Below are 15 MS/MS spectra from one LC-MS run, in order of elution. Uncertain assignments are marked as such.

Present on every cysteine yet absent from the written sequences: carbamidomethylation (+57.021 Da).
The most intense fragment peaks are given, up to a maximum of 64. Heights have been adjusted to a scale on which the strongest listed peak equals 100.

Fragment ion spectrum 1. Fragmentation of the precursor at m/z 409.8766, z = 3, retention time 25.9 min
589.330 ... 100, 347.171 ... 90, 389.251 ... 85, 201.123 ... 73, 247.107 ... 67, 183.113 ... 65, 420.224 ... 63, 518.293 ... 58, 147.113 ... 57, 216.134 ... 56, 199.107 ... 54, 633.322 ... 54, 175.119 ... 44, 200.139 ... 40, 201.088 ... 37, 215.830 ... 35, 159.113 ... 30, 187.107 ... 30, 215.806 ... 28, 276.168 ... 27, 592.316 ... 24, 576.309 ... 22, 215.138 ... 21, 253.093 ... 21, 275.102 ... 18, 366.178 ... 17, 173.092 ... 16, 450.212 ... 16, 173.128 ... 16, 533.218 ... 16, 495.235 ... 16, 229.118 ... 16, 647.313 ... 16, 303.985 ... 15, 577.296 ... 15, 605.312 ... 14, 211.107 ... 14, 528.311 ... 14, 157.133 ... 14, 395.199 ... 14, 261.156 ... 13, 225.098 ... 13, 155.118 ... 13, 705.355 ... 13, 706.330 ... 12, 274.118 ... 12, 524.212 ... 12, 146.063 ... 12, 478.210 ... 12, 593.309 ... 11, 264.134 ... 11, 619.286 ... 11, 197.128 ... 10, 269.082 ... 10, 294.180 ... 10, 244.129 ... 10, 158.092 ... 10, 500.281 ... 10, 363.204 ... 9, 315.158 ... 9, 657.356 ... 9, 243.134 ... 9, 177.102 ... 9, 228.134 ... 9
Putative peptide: LDHINM[Oxidation]NLNK
Probability correct: 0.90
Alternative assignments: none found
Calculated mass: 1226.6078 Da; Precursor error: +0.2 ppm; Intensity explained: 13%
Fragment matches: y1 (147.113) | a2 (201.123) | b2-H2O (211.107) | b2 (229.118) | y2-NH3 (244.129) | y2 (261.156) | b3 (366.178) | b5 (593.309)

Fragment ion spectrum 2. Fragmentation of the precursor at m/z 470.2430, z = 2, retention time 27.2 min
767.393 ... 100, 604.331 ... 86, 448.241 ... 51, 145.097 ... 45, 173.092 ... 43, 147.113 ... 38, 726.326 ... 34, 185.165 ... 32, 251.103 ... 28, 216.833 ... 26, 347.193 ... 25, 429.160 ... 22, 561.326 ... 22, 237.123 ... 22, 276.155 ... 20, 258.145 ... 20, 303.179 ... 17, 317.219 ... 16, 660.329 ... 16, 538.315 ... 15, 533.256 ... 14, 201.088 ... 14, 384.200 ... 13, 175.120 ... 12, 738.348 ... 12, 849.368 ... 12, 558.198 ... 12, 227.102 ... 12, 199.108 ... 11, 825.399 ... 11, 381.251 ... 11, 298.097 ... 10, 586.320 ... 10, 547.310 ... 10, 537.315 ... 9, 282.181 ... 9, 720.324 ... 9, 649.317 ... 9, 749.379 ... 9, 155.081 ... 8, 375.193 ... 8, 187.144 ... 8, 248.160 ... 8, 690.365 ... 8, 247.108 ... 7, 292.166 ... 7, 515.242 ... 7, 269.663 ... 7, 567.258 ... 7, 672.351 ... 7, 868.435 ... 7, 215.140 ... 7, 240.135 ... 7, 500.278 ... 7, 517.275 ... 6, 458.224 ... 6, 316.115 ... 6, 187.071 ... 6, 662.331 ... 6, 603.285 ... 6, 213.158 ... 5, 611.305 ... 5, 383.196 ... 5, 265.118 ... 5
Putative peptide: ATYGTEGLK
Probability correct: 0.99
Alternative assignments: none found
Calculated mass: 938.4709 Da; Precursor error: +0.6 ppm; Intensity explained: 37%
Fragment matches: a2 (145.097) | y1 (147.113) | b2-H2O (155.081) | b2 (173.092) | y3 (317.219) | y7-H2O++ (375.193) | y7++ (384.200) | y5 (547.310) | y6-H2O (586.320) | y6 (604.331) | y7-H2O (749.379) | y7 (767.393) | y8 (868.435)
Looks chimeric with: YKPESDELTAEK, 3+, precursor 470.56. Ions: y2 (276.155) | b2 (292.166) | y3 (347.193) | y4 (448.241) | y5 (561.326) | y6 (690.365) | b6 (720.324) | b7 (849.368)

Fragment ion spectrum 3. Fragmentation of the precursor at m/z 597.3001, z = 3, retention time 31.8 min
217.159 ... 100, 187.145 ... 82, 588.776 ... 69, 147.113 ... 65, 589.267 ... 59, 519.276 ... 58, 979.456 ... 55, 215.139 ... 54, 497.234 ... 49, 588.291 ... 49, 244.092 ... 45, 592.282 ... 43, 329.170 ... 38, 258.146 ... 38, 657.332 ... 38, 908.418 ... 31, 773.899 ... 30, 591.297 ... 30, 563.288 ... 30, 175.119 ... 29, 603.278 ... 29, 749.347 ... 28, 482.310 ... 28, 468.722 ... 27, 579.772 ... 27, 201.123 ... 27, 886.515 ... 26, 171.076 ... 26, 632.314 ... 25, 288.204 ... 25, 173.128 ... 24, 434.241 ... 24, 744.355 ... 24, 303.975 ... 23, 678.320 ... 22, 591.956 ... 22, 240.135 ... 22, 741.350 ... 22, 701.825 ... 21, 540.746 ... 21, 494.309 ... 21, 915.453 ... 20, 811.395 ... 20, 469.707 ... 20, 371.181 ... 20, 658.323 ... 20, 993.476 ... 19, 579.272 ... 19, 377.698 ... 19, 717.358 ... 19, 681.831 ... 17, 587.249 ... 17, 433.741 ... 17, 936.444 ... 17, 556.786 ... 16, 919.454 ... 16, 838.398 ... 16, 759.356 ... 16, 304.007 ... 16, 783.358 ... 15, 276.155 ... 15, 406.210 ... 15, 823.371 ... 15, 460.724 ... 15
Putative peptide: DQLAVHDSLGPQAHSSK
Probability correct: 0.99
Alternative assignments: none found
Calculated mass: 1788.8755 Da; Precursor error: +1.7 ppm; Intensity explained: 23%
Fragment matches: y1 (147.113) | int. SLG-H2O (240.135) | b2 (244.092) | int. SLG (258.146) | y6++ (329.170) | y7++ (377.698) | y8++ (406.210) | prec-H2O+++ (591.297) | y12++ (632.314) | y6 (657.332) | b13-NH3++ (658.323) | y13++ (681.831) | y14++ (717.358) | y15++ (773.899) | y8 (811.395)

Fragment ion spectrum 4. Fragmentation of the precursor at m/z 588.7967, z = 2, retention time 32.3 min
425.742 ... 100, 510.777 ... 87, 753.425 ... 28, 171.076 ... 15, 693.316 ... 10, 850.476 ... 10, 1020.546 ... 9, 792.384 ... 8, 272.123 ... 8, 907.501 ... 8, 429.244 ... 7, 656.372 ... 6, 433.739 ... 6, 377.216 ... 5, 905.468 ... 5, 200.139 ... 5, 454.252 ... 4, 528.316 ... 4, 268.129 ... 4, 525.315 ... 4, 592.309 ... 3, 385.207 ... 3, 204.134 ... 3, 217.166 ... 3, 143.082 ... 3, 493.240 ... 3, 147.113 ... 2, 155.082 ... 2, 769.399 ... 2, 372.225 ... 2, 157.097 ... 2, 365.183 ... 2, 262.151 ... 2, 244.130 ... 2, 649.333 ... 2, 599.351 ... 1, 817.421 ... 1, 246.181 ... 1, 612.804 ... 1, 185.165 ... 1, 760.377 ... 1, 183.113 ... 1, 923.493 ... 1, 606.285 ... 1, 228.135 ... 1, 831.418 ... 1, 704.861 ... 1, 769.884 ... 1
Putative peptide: DGVLVSTQDSR
Probability correct: 0.90
Alternative assignments: none found
Calculated mass: 1175.5782 Da; Precursor error: +0.5 ppm; Intensity explained: 10%
Fragment matches: a3 (244.130) | y2 (262.151) | b3 (272.123) | b4 (385.207) | y5 (606.285) | y6 (693.316) | y7 (792.384) | y8 (905.468)

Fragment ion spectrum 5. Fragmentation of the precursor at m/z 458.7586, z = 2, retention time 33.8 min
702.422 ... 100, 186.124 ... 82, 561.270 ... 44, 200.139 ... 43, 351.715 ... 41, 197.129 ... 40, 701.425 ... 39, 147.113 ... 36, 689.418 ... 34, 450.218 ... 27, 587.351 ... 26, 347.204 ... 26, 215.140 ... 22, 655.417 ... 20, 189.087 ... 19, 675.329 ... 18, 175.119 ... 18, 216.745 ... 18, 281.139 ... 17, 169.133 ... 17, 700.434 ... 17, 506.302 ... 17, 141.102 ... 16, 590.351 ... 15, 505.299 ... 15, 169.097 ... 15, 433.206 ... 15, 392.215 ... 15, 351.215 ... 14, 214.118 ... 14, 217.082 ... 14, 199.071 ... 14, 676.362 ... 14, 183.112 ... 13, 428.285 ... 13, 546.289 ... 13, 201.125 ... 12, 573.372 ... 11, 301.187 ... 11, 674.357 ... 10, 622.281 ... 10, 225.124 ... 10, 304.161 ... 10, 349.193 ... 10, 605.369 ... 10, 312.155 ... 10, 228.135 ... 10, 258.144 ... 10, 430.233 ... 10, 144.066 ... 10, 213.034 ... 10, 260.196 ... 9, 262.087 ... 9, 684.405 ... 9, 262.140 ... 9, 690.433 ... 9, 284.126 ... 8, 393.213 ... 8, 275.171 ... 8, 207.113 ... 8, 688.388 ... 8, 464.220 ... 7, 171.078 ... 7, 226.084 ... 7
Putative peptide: DTLAQLQK
Probability correct: 0.90
Alternative assignments: none found
Calculated mass: 915.5025 Da; Precursor error: +0.1 ppm; Intensity explained: 13%
Fragment matches: y1 (147.113) | a2 (189.087) | b2-H2O (199.071) | b2 (217.082) | y2-NH3 (258.144) | y2 (275.171) | b3-H2O (312.155) | y5 (587.351) | y6 (700.434)

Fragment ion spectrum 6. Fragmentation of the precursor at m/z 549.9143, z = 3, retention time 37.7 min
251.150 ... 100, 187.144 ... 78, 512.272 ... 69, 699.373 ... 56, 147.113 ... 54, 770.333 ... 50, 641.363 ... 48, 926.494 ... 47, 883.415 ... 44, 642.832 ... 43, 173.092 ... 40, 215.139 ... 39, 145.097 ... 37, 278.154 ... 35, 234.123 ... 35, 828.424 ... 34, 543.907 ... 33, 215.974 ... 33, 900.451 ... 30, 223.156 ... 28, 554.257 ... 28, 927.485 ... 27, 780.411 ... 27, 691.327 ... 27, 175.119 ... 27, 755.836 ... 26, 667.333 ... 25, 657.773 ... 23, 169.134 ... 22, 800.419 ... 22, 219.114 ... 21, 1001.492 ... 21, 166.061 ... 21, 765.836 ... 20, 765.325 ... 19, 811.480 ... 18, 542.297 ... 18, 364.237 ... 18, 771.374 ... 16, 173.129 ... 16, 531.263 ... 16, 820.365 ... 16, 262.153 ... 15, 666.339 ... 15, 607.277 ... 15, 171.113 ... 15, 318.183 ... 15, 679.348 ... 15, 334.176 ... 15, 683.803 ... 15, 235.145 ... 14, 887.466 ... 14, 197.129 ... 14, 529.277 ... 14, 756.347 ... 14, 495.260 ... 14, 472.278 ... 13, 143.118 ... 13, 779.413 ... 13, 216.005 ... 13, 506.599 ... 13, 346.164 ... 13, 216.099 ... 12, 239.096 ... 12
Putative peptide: HPVAEYMEHYESR
Probability correct: 0.90
Alternative assignments: none found
Calculated mass: 1646.7147 Da; Precursor error: +3.8 ppm; Intensity explained: 12%
Fragment matches: y1 (175.119) | y2 (262.153) | y5++ (346.164) | prec-H2O+++ (543.907) | y4 (554.257) | y10++ (657.773) | y5 (691.327) | y12++ (755.836) | y6 (820.365)

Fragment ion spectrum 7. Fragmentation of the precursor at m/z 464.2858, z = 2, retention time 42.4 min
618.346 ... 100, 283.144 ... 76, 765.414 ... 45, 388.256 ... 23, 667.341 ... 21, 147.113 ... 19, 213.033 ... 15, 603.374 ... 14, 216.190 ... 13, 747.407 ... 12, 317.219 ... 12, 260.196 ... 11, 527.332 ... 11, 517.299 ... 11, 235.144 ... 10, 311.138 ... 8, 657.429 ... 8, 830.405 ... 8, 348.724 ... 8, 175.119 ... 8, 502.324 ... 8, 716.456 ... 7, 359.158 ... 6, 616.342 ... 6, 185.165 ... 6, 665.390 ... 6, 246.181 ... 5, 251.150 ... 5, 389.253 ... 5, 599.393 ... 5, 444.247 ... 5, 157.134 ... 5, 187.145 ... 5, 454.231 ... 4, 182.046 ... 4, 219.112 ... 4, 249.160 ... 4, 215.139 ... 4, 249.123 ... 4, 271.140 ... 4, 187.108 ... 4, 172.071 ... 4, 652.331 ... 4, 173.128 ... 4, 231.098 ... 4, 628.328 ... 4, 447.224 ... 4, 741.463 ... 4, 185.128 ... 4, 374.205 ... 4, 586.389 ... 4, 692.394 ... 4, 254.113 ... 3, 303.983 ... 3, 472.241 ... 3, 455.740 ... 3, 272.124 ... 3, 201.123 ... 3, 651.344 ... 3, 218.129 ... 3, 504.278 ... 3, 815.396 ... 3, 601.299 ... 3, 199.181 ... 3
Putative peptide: NGVALIVNK
Probability correct: 0.45
Alternative assignments: NGVAIIVNK (0.45)
These differ only by I and L, which have the same mass.
Fragment matches (first sequence): y1 (147.113) | b2 (172.071) | b3-NH3 (254.113) | b3 (271.140) | y5 (586.389) | y6 (657.429)

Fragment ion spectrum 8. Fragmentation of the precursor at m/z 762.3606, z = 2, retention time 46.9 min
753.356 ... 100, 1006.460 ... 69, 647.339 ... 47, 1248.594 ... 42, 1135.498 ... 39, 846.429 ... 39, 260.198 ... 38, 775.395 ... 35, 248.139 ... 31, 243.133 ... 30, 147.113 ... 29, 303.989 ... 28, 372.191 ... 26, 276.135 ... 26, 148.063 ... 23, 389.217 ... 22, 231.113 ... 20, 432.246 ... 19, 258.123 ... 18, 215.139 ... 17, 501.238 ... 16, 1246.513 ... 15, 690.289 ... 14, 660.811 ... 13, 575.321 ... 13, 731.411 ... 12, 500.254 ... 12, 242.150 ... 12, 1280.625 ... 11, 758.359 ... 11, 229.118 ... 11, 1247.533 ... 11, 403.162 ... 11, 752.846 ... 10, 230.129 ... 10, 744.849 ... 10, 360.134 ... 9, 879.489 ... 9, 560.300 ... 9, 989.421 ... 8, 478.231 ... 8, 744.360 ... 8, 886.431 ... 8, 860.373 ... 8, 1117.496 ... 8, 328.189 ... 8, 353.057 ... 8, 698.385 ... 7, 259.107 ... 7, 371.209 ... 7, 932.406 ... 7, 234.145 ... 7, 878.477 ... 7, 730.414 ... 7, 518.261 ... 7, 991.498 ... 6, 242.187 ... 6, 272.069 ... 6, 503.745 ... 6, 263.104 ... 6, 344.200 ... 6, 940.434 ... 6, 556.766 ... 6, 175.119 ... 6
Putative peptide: QFLECAQSQGDLK
Probability correct: 0.99
Alternative assignments: none found
Calculated mass: 1522.7086 Da; Precursor error: -1.3 ppm; Intensity explained: 71%
Fragment matches: y1 (147.113) | int. LE-CO (215.139) | int. DL (229.118) | y2-H2O (242.187) | int. LE (243.133) | a2 (248.139) | b2-H2O (258.123) | b2-NH3 (259.107) | y2 (260.198) | b2 (276.135) | int. CAQ (360.134) | b3-H2O (371.209) | b3-NH3 (372.191) | b3 (389.217) | int. LEC (403.162) | y4 (432.246) | b4-H2O (500.254) | b4-NH3 (501.238) | b4 (518.261) | y5 (560.300) | y6 (647.339) | prec-H2O++ (753.356) | y7-NH3 (758.359) | y7 (775.395) | y8 (846.429) | b7-NH3 (860.373) | y9-NH3 (989.421) | y9 (1006.460) | y10-H2O (1117.496) | y10 (1135.498) | b11-H2O (1246.513) | y11 (1248.594)

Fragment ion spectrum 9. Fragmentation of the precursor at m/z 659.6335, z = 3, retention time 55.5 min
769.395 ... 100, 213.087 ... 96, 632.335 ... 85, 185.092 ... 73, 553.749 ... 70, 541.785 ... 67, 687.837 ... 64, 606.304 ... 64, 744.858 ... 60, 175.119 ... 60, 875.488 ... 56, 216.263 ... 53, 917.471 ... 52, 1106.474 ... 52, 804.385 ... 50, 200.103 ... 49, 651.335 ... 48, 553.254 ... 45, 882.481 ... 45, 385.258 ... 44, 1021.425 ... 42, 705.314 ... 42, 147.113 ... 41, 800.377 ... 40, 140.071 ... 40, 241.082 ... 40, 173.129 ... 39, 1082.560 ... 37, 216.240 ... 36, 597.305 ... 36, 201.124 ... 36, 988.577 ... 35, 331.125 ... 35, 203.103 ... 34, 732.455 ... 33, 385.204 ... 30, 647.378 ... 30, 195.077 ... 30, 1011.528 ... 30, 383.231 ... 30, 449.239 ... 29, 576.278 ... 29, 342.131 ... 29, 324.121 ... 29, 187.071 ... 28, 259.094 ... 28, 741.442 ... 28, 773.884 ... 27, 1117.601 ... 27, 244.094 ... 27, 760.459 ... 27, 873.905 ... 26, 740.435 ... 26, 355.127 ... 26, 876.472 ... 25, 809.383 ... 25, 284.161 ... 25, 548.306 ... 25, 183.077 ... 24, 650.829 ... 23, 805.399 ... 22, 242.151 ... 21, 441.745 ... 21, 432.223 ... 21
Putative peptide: ETEENYEAEIHSLQER
Probability correct: 0.99
Alternative assignments: none found
Calculated mass: 1975.8759 Da; Precursor error: +1.4 ppm; Intensity explained: 38%
Fragment matches: y1 (175.119) | a2 (203.103) | b2-H2O (213.087) | b3-H2O (342.131) | y6++ (385.204) | y3 (432.223) | y7++ (441.745) | y9++ (541.785) | y10-H2O++ (597.305) | y10++ (606.304) | y5 (632.335) | y11++ (687.837) | y12++ (744.858) | y6 (769.395) | y13-H2O++ (800.377) | y13++ (809.383) | y14++ (873.905) | y7 (882.481) | y8 (1011.528) | y9 (1082.560)
Looks chimeric with: SGGELDIVVTSNK, 2+, precursor 659.85. Ions: y1 (147.113) | b4 (331.125) | y4 (449.239) | y5 (548.306) | y6 (647.378) | y7 (760.459) | y8 (875.488)

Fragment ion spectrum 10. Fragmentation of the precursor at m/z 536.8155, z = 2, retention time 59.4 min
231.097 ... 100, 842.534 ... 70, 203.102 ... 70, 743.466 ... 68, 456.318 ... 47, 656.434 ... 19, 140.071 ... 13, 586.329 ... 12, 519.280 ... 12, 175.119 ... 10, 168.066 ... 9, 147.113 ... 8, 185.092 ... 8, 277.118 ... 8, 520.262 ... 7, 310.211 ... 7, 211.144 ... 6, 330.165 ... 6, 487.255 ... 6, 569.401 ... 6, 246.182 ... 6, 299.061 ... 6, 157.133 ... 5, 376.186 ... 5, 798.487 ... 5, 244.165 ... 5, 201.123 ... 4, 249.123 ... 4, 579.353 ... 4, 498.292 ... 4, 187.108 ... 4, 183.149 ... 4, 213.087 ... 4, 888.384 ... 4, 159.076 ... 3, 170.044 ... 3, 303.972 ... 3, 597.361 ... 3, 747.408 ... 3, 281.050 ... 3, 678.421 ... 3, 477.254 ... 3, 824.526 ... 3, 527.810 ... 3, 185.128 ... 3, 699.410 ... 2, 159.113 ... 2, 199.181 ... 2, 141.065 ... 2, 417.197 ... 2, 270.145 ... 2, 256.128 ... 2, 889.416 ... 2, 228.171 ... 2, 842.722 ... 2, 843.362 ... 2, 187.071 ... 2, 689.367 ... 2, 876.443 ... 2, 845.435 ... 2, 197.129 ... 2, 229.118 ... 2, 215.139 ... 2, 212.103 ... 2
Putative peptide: TEVSSLPLVK
Probability correct: 0.99
Alternative assignments: none found
Calculated mass: 1071.6176 Da; Precursor error: -1.1 ppm; Intensity explained: 71%
Fragment matches: y1 (147.113) | int. VS-CO (159.113) | int. LP-CO (183.149) | int. VS (187.108) | int. SL (201.123) | a2 (203.102) | int. LP (211.144) | b2-H2O (213.087) | y2-H2O (228.171) | int. EV (229.118) | b2 (231.097) | y2 (246.182) | int. PLV (310.211) | b3 (330.165) | b4 (417.197) | y4 (456.318) | prec-H2O++ (527.810) | y5 (569.401) | y6 (656.434) | y7 (743.466) | y8-H2O (824.526) | y8 (842.534)
Looks chimeric with: FEVIPQSVR, 2+, precursor 537.80. Ions: y1 (175.119) | b2 (277.118) | b3 (376.186) | y5 (586.329) | y6 (699.410) | y7 (798.487)

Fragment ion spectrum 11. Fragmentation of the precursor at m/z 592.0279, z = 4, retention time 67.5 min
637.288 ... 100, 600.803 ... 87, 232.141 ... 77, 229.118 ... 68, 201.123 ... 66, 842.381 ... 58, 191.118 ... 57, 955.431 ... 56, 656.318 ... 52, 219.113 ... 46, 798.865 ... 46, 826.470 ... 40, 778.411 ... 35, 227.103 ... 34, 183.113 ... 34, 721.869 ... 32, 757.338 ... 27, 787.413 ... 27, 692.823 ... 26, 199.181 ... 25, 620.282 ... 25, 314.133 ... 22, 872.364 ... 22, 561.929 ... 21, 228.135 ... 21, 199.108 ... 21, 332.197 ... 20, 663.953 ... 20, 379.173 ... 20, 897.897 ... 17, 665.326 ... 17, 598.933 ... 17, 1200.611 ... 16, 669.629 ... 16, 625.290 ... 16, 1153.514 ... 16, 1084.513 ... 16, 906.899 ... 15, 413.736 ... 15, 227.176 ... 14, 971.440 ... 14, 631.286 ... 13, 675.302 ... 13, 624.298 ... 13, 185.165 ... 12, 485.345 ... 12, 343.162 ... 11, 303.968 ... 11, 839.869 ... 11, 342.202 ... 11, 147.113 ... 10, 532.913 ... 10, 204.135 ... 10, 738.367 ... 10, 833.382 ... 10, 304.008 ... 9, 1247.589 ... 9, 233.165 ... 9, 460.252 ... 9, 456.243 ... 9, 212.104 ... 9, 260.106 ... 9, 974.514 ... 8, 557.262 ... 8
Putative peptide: IDINPESPDHYLVDHCIDGR
Probability correct: 0.99
Alternative assignments: none found
Calculated mass: 2364.0805 Da; Precursor error: +0.9 ppm; Intensity explained: 55%
Fragment matches: int. PE-CO (199.108) | a2 (201.123) | int. NP (212.104) | int. PE (227.103) | int. IN (228.135) | b2 (229.118) | y2 (232.141) | int. PES (314.133) | b3 (342.202) | int. DIN (343.162) | y6++ (379.173) | b4 (456.243) | y4 (460.252) | y13+++ (532.913) | y14+++ (561.929) | y5 (620.282) | y10++ (624.298) | y16+++ (637.288) | y17+++ (675.302) | y11++ (692.823) | b13-H2O++ (738.367) | y6 (757.338) | y13++ (798.865) | y14-H2O++ (833.382) | y14++ (842.381) | y7 (872.364) | y15-H2O++ (897.897) | y15++ (906.899) | y16++ (955.431) | y8 (971.440) | y9 (1084.513) | y10 (1247.589)

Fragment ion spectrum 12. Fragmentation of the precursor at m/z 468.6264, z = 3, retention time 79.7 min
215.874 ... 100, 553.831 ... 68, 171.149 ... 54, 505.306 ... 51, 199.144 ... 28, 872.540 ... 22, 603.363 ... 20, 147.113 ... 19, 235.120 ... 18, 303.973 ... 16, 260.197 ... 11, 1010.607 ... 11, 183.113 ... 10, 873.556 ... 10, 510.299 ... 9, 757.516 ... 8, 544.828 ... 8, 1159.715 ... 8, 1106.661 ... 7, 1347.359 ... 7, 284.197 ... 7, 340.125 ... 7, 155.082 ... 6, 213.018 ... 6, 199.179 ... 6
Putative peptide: VVVPHDVALTILK
Probability correct: 0.99
Alternative assignments: none found
Calculated mass: 1402.8548 Da; Precursor error: +1.8 ppm; Intensity explained: 62%
Fragment matches: y1 (147.113) | a2 (171.149) | b2 (199.144) | int. PH (235.120) | y2 (260.197) | int. VAL (284.197) | y9++ (505.306) | y10-H2O++ (544.828) | y10++ (553.831) | y11++ (603.363) | y7 (757.516) | y8 (872.540) | y10 (1106.661)

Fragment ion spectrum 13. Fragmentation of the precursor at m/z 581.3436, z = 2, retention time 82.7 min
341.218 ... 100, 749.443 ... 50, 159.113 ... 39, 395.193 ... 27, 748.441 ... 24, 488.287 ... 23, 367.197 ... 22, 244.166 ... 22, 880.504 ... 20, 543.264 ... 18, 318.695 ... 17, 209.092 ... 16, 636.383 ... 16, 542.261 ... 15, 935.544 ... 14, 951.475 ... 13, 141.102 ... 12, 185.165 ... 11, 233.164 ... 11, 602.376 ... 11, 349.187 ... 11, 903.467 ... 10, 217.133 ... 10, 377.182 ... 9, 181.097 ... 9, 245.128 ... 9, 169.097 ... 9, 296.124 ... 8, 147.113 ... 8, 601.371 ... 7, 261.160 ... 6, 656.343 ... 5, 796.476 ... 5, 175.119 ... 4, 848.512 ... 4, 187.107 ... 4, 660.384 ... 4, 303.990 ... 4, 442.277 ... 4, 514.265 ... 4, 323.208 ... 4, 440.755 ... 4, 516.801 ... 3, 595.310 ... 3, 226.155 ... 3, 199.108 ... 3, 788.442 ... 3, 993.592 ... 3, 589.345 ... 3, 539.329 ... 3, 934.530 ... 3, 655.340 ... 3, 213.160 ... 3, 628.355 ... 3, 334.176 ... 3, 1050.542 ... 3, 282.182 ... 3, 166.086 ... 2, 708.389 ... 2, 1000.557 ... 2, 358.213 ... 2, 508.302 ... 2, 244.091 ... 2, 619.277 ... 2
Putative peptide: APLPFPPPGLR
Probability correct: 0.90
Alternative assignments: none found
Calculated mass: 1160.6706 Da; Precursor error: +1.7 ppm; Intensity explained: 14%
Fragment matches: a2 (141.102) | b2 (169.097) | y1 (175.119) | b3 (282.182) | y6++ (318.695) | y8++ (440.755) | y4 (442.277) | y5 (539.329) | y6 (636.383) | y8 (880.504) | y9 (993.592)

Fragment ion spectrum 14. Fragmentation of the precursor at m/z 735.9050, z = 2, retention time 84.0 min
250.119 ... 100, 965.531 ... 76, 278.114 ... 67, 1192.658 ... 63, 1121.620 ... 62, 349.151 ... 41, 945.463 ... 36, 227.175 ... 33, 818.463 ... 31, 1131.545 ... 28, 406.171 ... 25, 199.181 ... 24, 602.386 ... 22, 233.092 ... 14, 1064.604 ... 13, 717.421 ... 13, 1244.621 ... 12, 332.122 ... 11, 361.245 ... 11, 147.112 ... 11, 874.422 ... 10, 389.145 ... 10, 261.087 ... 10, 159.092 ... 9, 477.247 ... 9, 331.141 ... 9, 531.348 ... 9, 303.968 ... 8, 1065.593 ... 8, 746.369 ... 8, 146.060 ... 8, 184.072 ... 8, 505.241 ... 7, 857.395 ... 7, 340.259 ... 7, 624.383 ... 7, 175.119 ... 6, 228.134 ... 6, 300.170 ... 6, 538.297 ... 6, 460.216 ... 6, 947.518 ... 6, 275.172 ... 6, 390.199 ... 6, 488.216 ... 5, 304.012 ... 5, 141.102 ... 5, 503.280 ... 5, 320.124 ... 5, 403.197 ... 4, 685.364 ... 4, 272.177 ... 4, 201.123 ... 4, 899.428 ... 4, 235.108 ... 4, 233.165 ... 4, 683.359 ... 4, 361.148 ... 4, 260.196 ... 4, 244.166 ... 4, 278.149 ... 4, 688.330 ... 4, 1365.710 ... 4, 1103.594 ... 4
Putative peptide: LLLWAQNELDQK
Probability correct: 0.99
Alternative assignments: none found
Calculated mass: 1469.7878 Da; Precursor error: +5.2 ppm; Intensity explained: 21%
Fragment matches: y1 (147.112) | imm W (159.092) | a2 (199.181) | b2 (227.175) | y2 (275.172) | b3 (340.259) | y3 (390.199) | y4 (503.280) | y6 (746.369) | y7-NH3 (857.395) | y7 (874.422) | y8 (945.463) | y9 (1131.545) | y10 (1244.621)
Looks chimeric with: NYAGVFTDAGLTLK, 2+, precursor 735.39. Ions: y2 (260.196) | b2 (278.114) | b3 (349.151) | y3 (361.245) | b4 (406.171) | b5 (505.241) | y5 (531.348) | y6 (602.386) | y8 (818.463) | y9 (965.531) | y10 (1064.604) | y11 (1121.620) | y12 (1192.658)

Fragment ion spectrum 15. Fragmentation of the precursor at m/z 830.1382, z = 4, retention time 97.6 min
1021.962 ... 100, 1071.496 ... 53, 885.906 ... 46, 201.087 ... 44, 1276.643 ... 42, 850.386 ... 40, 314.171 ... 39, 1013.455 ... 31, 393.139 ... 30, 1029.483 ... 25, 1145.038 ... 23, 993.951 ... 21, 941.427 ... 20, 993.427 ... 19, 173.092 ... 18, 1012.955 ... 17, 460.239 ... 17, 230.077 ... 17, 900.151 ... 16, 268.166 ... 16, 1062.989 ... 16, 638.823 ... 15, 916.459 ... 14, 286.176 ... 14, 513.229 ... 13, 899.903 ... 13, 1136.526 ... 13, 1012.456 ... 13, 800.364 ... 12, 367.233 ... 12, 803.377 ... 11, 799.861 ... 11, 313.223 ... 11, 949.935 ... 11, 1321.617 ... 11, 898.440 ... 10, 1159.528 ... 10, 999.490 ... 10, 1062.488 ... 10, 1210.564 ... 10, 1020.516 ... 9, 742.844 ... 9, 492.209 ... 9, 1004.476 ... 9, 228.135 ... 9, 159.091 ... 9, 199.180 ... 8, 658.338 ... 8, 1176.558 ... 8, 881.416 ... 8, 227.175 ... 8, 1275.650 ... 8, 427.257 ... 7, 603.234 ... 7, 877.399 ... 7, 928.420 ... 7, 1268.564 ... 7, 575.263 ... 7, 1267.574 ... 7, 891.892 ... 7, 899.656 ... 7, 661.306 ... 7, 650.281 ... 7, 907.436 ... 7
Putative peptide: AEILGNWNMFVGSQATNYGEDLTRHHDEL
Probability correct: 0.99
Alternative assignments: none found
Calculated mass: 3316.5207 Da; Precursor error: +0.9 ppm; Intensity explained: 67%
Fragment matches: imm W (159.091) | a2 (173.092) | int. IL-CO (199.180) | b2 (201.087) | int. IL (227.175) | a3 (286.176) | b3 (314.171) | b4 (427.257) | y4 (513.229) | y5 (650.281) | y11++ (661.306) | y12++ (742.844) | y13++ (799.861) | y13++ M+1 (800.364) | y14++ (850.386) | y15-NH3++ (877.399) | b8-NH3 (881.416) | y15++ (885.906) | b8 (898.440) | y7 (907.436) | y16-NH3++ (941.427) | y16++ (949.935) | b9-NH3 (1012.456) | y18-H2O++ (1012.955) | y18-NH3++ (1013.455) | y8 (1020.516) | y18++ (1021.962) | b9 (1029.483) | y19-H2O++ (1062.488) | y19-NH3++ (1062.989) | y19++ (1071.496) | y20-NH3++ (1136.526) | y20++ (1145.038) | b10-NH3 (1159.528) | b10 (1176.558) | y21++ (1210.564) | y22++ (1267.574) | y11 (1321.617)
Looks chimeric with: DNYVPEVSALDQEIIEVDPDTK, 3+, precursor 830.40. Ions: b2 (230.077) | b3 (393.139) | y4 (460.239) | b4 (492.209) | y5 (575.263) | y7 (803.377) | y8 (916.459)

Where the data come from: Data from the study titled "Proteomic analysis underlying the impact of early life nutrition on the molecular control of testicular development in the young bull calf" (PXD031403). The sample under study is from Bos taurus. Testis tissue homogenized, digested with PreOmics iST kit; label-free DDA on Q Exactive HF-X with M-Class UPLC, C18 column, 85 min gradient. The sample: material: testes parenchyma. For digestion, trypsin was used. Peptides were fragmented with HCD.